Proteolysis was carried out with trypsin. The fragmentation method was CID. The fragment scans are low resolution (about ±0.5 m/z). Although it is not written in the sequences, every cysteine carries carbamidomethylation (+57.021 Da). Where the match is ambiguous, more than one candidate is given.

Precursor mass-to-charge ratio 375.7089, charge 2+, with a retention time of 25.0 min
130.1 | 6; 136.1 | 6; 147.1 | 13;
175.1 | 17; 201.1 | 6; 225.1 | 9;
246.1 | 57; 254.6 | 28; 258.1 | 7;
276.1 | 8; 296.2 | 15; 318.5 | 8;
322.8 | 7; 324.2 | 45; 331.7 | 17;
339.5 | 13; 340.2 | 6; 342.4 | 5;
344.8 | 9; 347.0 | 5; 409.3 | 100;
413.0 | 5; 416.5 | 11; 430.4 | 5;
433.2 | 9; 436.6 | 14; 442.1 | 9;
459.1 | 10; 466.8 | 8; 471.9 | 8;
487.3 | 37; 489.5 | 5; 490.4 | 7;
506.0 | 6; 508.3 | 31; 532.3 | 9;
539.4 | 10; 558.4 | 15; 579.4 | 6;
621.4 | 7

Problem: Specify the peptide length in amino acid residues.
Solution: Its length is 7 residues.

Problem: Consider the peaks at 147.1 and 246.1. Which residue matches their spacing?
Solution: With a residue mass of 99.1, valine (V) matches the gap of 99.0.

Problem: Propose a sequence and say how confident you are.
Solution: NGGLYVK - 90%

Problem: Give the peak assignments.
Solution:
m/z 130.1: y(1)-NH3
m/z 136.1: immonium Y
m/z 147.1: y(1)
m/z 201.1: a(3)
m/z 246.1: y(2)
m/z 324.2: b(4)-H2O
m/z 409.3: y(3)
m/z 487.3: b(5)-H2O
m/z 579.4: y(5)

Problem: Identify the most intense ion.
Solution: Ion: y(3). m/z: 409.3. Corresponds to the last 3 residues (YVK), charge 1+.